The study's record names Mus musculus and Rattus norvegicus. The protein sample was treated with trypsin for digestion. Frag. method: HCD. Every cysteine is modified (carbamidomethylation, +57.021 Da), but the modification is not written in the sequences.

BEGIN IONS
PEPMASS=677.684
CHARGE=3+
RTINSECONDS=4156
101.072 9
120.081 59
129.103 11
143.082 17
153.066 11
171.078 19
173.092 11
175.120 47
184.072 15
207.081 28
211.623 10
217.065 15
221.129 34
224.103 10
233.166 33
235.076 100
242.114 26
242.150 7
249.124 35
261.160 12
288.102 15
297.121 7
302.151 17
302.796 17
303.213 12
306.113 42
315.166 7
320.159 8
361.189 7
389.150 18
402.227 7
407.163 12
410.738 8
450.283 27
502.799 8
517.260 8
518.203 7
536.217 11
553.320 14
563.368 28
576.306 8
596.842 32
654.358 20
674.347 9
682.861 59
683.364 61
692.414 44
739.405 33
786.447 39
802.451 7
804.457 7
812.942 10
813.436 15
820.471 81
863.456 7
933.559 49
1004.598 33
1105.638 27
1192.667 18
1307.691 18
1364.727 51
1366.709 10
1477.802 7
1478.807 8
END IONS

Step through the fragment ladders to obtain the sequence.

The precursor appears at m/z 677.684 with charge 3+; its neutral mass is 2030.030 Da.

y ladder (C-terminus first), start = water + proton (19.018):
y1 175.120: +156.102 = R
y2 303.213: +128.093 = K
y3 450.283: +147.070 = F
y4 563.368: +113.085 = L/I
y5 692.414: +129.046 = E
y6 820.471: +128.057 = Q
y7 933.559: +113.088 = L/I
y8 1004.598: +71.039 = A
y9 1105.638: +101.040 = T
y10 1192.667: +87.029 = S
y11 1307.691: +115.024 = tentatively D
y12 1364.727: +57.036 = G
y13 1477.802: +113.075 = L/I
The last y ion falls 553.24 short of MH+, which corresponds to an unassigned stretch

b ladder as read from the N-terminus, with a proton (1.007) as the base:
b2 235.076: +234.069 = a gap (could be M(+15.99) + S, in either order)
b3 306.113: +71.037 = A
b4 407.163: +101.050 = T

Between the cleavages of b 407.163 and y 1477.802, by the precursor mass: 147.08 = F

Putting the steps together: {234.069}ATFLG{115.024}STALQELFKR. This is not a full sequence. L is written for L/I.

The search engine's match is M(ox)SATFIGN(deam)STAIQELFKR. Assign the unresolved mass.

The gap of 234.069 is M(ox)S, calculated 234.067.
The gap of 115.024 is N(deam), calculated 115.027.
Peptide mass: 2030.014 Da (calculated).

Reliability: 99%
Marked peaks:
101.072 → immonium Q
120.081 → immonium F
171.078 → b2-CH4SO+
173.092 → internal-AT
175.120 → y1+
207.081 → a2+
217.065 → b2-H2O+
221.129 → internal-TF-CO
233.166 → internal-FI-CO
235.076 → b2+
242.114 → b3-CH4SO+
242.150 → internal-IQ
249.124 → internal-TF
261.160 → internal-FI
288.102 → b3-H2O+
302.151 → internal-ATF-H2O
303.213 → y2+
306.113 → b3+
320.159 → internal-ATF
389.150 → b4-H2O+
402.227 → y6-NH3++
407.163 → b4+
410.738 → y6++
450.283 → y3+
502.799 → y8++
536.217 → b5-H2O+
553.320 → y9++
563.368 → y4+
596.842 → y10++
654.358 → y11++
674.347 → y12-NH3++
682.861 → y12++
683.364 → y12++ M+1
692.414 → y5+
739.405 → y13++
802.451 → y6-H2O+
812.942 → y14++
813.436 → y14++ M+1
820.471 → y6+
863.456 → y15++
933.559 → y7+
1004.598 → y8+
1105.638 → y9+
1192.667 → y10+
1307.691 → y11+
1364.727 → y12+
1477.802 → y13+
1478.807 → y13+ M+1